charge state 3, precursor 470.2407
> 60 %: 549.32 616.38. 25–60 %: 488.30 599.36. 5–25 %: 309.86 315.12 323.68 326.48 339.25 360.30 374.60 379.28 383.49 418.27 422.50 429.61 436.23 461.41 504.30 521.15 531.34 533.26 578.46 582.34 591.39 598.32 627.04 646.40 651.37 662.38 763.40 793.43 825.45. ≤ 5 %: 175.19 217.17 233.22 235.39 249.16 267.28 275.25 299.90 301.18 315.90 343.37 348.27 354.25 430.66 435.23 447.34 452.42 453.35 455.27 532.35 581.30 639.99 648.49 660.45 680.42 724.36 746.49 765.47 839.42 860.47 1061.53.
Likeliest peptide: IPHSNPFQQNAR (high)
Mods: none; Elemental formula: C61H93N21O18; Calculated mass: 1407.7007 Da; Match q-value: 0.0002; Order not shown by the fragments: P2-H3
Ions assigned: 175.19 (y1), 360.30 (y3), 488.30 (y4), 616.38 (y5), 763.40 (y6), 860.47 (y7), 1061.53 (y9), 648.49 (y11^2), 348.27 (b3), 435.23 (b4), 549.32 (b5), 275.25 (b5^2), 646.40 (b6), 323.68 (b6^2), 793.43 (b7), 461.41 (b8^2), 582.34 (b10^2), 598.32 (y5-H2O), 418.27 (b4-NH3), 315.12 (b6-H2O^2 or b6-NH3^2), 531.34 (y9^2 or b5-H2O), 599.36 (y5-NH3 or y10^2)

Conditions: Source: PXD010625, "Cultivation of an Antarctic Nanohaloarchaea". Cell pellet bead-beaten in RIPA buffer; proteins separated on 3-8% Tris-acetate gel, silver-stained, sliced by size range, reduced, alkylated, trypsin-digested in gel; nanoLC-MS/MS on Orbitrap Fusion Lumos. Sample details: run type: fraction series; organism: Candidatus Nanohaloarchaeum antarcticus with Halorubrum lacusprofundi (enrichment co-culture); material: cells (whole cell protein extract); extract: SDS-PAGE gel slice, in-gel trypsin digest; fraction: gel slice 95-175 kDa. Digestion enzyme: trypsin. The instrument was Orbitrap Fusion Lumos. MS2 resolution: low (0.5 m/z tolerance).